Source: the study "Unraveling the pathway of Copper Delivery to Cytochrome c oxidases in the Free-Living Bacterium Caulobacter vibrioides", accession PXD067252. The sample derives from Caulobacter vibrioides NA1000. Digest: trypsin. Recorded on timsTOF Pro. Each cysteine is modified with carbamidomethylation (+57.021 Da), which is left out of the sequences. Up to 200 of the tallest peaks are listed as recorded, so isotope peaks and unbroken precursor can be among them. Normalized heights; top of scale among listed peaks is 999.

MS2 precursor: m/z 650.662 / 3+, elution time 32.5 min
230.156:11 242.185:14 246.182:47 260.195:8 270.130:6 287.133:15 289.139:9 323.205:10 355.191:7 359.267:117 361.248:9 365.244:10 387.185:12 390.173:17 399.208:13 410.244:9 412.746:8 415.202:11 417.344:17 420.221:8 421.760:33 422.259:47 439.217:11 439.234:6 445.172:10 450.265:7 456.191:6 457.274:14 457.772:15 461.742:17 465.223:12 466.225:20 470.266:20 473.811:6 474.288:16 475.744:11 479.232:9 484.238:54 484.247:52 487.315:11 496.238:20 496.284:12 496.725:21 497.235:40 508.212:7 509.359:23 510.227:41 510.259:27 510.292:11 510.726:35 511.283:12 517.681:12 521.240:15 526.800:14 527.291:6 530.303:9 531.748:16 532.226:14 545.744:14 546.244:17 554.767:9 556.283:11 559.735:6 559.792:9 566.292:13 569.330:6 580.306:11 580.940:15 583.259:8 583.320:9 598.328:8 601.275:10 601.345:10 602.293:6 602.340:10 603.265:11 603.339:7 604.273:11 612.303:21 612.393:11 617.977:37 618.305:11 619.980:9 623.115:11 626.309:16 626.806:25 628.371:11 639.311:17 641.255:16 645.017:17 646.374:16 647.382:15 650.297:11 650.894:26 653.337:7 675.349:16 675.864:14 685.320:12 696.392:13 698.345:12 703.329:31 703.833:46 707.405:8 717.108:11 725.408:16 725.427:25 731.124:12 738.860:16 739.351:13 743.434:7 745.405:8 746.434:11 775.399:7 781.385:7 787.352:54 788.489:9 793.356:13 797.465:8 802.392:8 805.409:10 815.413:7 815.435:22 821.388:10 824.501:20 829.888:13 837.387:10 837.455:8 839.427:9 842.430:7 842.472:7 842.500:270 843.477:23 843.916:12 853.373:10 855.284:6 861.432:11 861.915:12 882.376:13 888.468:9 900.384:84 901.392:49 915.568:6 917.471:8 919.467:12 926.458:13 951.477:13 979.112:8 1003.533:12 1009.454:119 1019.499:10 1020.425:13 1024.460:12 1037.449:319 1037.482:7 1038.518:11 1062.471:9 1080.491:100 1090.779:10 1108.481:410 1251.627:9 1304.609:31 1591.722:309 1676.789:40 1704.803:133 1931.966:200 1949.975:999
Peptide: EWERPSDHAPVTADLKV (99%)
Modifications: none
Formula: C86H132N24O28
Calculated monoisotopic mass: 1948.9643 Da
Share of listed intensity explained: 66%
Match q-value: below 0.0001
Taxon: Caulobacter vibrioides
Precursor neutral mass: 1948.964 Da
Ions assigned: 242.185 int. LK, 246.182 y2, 359.267 y3, 412.746 y8-H2O²⁺, 421.760 y8²⁺, 445.172 b3, 457.274 y9²⁺, 457.772 y9²⁺ iso1, 474.288 y4, 484.238 int. PVTAD, 510.227 b8-H2O²⁺, 510.726 b8-H2O²⁺ iso1, 545.744 b9-H2O²⁺, 546.244 b9-H2O²⁺ iso1, 583.259 b4-H2O, 583.320 y11²⁺, 601.275 b4, 603.265 b10²⁺, 628.371 y6-H2O, 646.374 y6, 675.349 y13²⁺, 703.329 b12²⁺, 703.833 b12²⁺ iso1, 738.860 b13²⁺, 787.352 b14-H2O²⁺, 824.501 y8-H2O, 842.500 y8, 882.376 b7-H2O, 900.384 b7, 901.392 b7 iso1, 1009.454 a8, 1020.425 b8-NH3, 1037.449 b8, 1080.491 a9, 1108.481 b9, 1304.609 b11, 1591.722 b14, 1704.803 b15, 1949.975 prec